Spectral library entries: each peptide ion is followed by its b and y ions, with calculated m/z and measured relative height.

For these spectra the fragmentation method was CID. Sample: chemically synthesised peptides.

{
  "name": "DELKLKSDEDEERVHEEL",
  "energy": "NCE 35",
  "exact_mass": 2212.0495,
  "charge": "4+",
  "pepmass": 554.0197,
  "m_z": [657.001,651.807,608.630,456.233,694.659,619.306,642.789,245.077,587.285,743.818,527.246,599.340,529.921,578.267,864.408,243.632,465.251,496.215,391.711,843.913,390.187,486.256,529.772,538.913,576.608,700.015,727.435,912.442,358.161,407.737,626.314,716.328,807.866,814.467,929.494,976.963,1058.536],
  "intensity": [1000,747,405,329,316,215,139,114,101,101,89,89,76,76,76,63,63,63,51,51,38,38,38,38,38,38,38,38,25,25,25,25,25,25,25,13,13],
  "annotation": ["y16+++","b11++","b15+++","y7++","b17+++","y15+++","y10++","b2","b10++","y12++","y4","b5","b13+++","y9++","y14++","b4++","b8++","y12+++","y6++","b14++","y3","b4","b9++","y13+++","y14+++","y17+++","b6","b15++","b3","b7++","y5","b12++","y13++","b7","b8","b16++","b9"]
}

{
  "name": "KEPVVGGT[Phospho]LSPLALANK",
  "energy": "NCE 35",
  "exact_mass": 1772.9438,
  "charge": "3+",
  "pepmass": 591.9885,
  "m_z": [363.729,726.451,524.757,516.314,553.334,813.483,582.805,1048.507,814.426,407.245,554.294,665.344,445.277,610.356,757.405,611.316,629.398,848.391,332.193,573.284,667.377,710.384,660.850,721.886,758.910,961.475,261.156,454.266,823.432,481.241,227.637,463.787,258.145,315.203,334.192,355.198,926.567,277.171],
  "intensity": [1000,920,550,460,450,370,350,300,290,280,240,210,180,170,160,140,140,140,130,120,120,120,110,90,90,80,70,70,70,60,40,40,30,20,20,20,20,10],
  "annotation": ["y7++","y7","b10++","y5","b5","y8","y11++","b10","b16++","y8++","y10++","b13++","y4","b6","b15++","y12++","y6","b8","y3","b11++","b7","y14++","y13++","b14++","y15++","b9","y2","b4","y16++","b9++","b4++","y9++","b2","y6++","b7++","b3","y9","b5++"]
}

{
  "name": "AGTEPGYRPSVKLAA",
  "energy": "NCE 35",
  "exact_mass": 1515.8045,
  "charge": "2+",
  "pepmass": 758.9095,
  "m_z": [678.867,714.386,579.835,1158.663,1115.548,832.395,1243.643,723.391,622.325,644.356,685.424,359.156,694.880,402.271,841.525,676.294,501.340,513.230,1004.589,1061.610,558.278,1016.480],
  "intensity": [1000,500,470,290,150,110,100,90,80,70,60,50,50,40,40,30,20,20,20,20,10,10],
  "annotation": ["b13++","b14++","y11++","y11","b11","b8","b12","y14++","b12++","y12++","y7","b4","y13++","y4","y8","b7","y5","b6","y9","y10","b11++","b10"]
}

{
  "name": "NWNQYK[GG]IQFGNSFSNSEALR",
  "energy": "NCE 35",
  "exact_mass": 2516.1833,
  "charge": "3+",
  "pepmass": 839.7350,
  "m_z": [505.749,1109.038,776.390,728.844,785.386,754.357,797.873,987.987,1010.490,906.455,923.458,664.815,689.358,706.294,1061.516,288.203,488.283,1052.016,575.315,668.825,1172.043,543.231,948.432,1181.555,1189.575,914.924,1124.533,301.130,595.291,359.240,1115.501,1328.623,697.336,871.408,415.172,562.770,591.281,462.233,244.645,345.182,531.262,1015.461,1079.983,1336.643,1393.665,1456.682],
  "intensity": [1000,912,396,341,341,297,264,264,253,242,220,209,187,165,165,143,143,143,132,132,132,121,121,121,121,99,99,88,88,77,77,77,66,66,44,44,44,33,22,22,22,22,22,22,22,22],
  "annotation": ["y9++","y18++","y7","y13++","y14++","b11++","b12++","y16++","y9","y15++","y8","y12++","y6","b5","b7","y2","y4","y17++","y5","b9++","b19++","b4","b6","y11","b8","b14++","y10","b2","b8++","y3","b18++","y12","b10++","b13++","b3","y10++","y11++","y8++","y4++","y6++","b7++","b16++","b17++","b9","b10","y13"]
}

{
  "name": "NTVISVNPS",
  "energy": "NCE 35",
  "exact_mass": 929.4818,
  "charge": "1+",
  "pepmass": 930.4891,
  "m_z": [728.394,614.351,616.330,428.250,503.246,315.166,515.282,825.446,317.146,715.398,416.214,816.446],
  "intensity": [1000,300,190,170,140,80,80,80,40,30,20,10],
  "annotation": ["b7","b6","y6","b4","y5","b3","b5","b8","y3","y7","y4","y8"]
}

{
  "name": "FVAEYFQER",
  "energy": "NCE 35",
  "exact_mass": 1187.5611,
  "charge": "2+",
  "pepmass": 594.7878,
  "m_z": [942.432,742.352,247.144,579.289,871.394,447.224,318.181,432.220,471.719,610.287,757.356,304.162,885.414,521.254,1014.457,1041.500],
  "intensity": [1000,370,230,220,220,110,80,80,80,60,60,40,40,30,30,20],
  "annotation": ["y7","y5","b2","y4","y6","b4","b3","y3","y7++","b5","b6","y2","b7","y8++","b8","y8"]
}

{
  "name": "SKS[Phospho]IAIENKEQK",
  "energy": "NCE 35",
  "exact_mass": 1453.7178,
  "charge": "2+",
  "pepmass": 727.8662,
  "m_z": [1072.600,775.394,959.516,646.352,620.303,680.338,888.479,654.813,275.171,216.134,532.309,809.380,1051.518,1239.598,684.350,536.803,404.214,1180.561,923.423,1308.620,567.254,383.133,496.217,340.673,480.261,590.784,444.743,462.215,388.201,405.194,526.263],
  "intensity": [1000,800,750,720,560,550,530,210,200,170,170,170,160,160,150,140,110,110,100,90,80,60,50,40,30,30,20,20,10,10,10],
  "annotation": ["y9","y6","y8","y5","y10++","b6","y7","b11++","y2","b2","y4","b7","b9","y10","y11++","y9++","y3","b10","b8","b11","b5","b3","b4","b6++","y8++","b10++","y7++","b8++","y6++","b7++","b9++"]
}

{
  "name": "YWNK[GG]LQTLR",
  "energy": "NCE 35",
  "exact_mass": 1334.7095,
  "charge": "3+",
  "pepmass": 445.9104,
  "m_z": [517.309,389.251,410.211,493.791,436.769,350.150,474.240,586.830,353.669,630.393,706.331,259.158,288.203,464.193,175.119,315.700,524.764,819.415,581.306],
  "intensity": [1000,770,500,420,400,270,250,150,130,90,90,80,80,80,70,70,60,60,30],
  "annotation": ["y4","y3","b5++","y7++","y6++","b2","b6++","y8++","b4++","y5","b4","y4++","y2","b3","y1","y5++","b7++","b5","b8++"]
}

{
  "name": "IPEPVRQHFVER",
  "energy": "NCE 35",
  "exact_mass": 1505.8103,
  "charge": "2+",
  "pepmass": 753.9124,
  "m_z": [584.323,1332.706,648.844,697.370,666.857,815.416,687.357,552.801,602.335,692.409,957.526,550.298,1203.663,1104.595,536.308,820.468,340.187,403.230,479.267,1167.638,304.162,486.262,410.737,535.796],
  "intensity": [1000,410,260,220,200,150,130,100,90,90,90,80,70,60,40,40,30,30,30,30,20,20,10,10],
  "annotation": ["y9++","b11","y10++","y11++","b11++","y6","y5","b9++","b10++","b6","b8","y4","b10","b9","b5","b7","b3","y3","b8++","y9","y2","y7++","b7++","y8++"]
}

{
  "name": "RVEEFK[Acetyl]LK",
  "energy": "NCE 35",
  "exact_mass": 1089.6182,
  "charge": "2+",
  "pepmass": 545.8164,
  "m_z": [831.436,944.520,514.262,577.371,661.330,260.197,385.219,706.413,430.302,934.524,416.222,835.456,256.177,472.764],
  "intensity": [1000,960,390,300,230,190,160,140,110,100,90,70,50,20],
  "annotation": ["b6","b7","b4","y4","b5","y2","b3","y5","y3","y7","b6++","y6","b2","b7++"]
}

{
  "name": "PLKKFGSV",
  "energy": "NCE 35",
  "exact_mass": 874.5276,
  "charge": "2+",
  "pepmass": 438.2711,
  "m_z": [665.398,379.732,537.303,778.482,211.144,389.745,333.203,339.239,205.118,409.208,467.334,614.402,671.424,758.456,336.216],
  "intensity": [1000,250,250,210,200,190,40,40,30,30,30,30,30,30,20],
  "annotation": ["y6","b7++","y5","y7","b2","y7++","y6++","b3","y2","y4","b4","b5","b6","b7","b6++"]
}

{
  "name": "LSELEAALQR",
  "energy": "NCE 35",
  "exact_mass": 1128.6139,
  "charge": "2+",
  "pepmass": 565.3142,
  "m_z": [487.299,687.378,558.336,443.250,416.262,714.367,800.462,303.178,465.256,508.772,827.451,929.505,643.330,955.509,201.123,330.166,175.119,572.293,1016.537,400.735,344.193,279.672],
  "intensity": [1000,940,930,690,660,580,580,430,430,330,310,280,270,230,220,190,170,100,100,90,40,30],
  "annotation": ["y4","y6","y5","b4","y3","b7","y7","y2","y8++","y9++","b8","y8","b6","b9","b2","b3","y1","b5","y9","y7++","y6++","y5++"]
}